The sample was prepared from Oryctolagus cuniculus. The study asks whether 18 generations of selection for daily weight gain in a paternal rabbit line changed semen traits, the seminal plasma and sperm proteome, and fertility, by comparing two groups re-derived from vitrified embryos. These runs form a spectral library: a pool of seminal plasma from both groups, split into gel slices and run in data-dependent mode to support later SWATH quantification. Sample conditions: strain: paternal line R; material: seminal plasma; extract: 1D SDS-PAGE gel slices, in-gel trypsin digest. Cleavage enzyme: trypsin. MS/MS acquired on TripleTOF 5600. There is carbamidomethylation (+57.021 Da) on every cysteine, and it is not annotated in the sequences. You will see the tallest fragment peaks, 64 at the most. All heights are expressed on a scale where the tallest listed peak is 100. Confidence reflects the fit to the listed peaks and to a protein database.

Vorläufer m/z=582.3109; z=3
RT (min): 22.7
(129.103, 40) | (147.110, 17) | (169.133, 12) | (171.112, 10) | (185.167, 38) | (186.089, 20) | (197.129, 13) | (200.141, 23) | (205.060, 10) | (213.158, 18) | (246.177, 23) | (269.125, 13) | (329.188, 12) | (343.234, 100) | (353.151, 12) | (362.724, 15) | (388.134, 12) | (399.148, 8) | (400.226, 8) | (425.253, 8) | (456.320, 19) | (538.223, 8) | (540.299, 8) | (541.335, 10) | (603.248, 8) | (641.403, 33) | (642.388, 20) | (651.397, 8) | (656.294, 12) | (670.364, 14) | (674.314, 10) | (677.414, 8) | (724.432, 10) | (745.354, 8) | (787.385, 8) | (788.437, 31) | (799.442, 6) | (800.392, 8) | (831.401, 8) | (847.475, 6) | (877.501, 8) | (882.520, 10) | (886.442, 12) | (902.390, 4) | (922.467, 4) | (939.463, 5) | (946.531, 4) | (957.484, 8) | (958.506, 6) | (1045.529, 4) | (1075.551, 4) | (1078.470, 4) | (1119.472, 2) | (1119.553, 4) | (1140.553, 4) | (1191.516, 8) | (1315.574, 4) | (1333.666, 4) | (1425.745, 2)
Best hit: VLAKEEESAM[+15.9949]GQIPVK
Estimated confidence: 0.99
Modifications: oxidation on M10 | Chemical formula: C75H129N19O26S | Mass error: +1.8 ppm | Explained intensity: 61% | Cleavages seen: 10 of 15 | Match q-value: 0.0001 | Order not shown by the fragments: V1-L2, A3-E5, E7-S8, G11-Q12
Fragment assignments: 129.10: y1-18, 147.11: y1, 169.13: int. PV-28, 185.17: a2, 186.09: int. GQ, 197.13: int. PV, 200.14: int. AK, 213.16: b2, 246.18: y2, 343.23: y3, 388.13: int. EEE, 456.32: y4, 541.34: b5, 641.40: y6, 670.36: b6, 724.43: y7-64, 788.44: y7, 886.44: b8, 939.46: b9-18, 957.48: b9, 1075.55: y10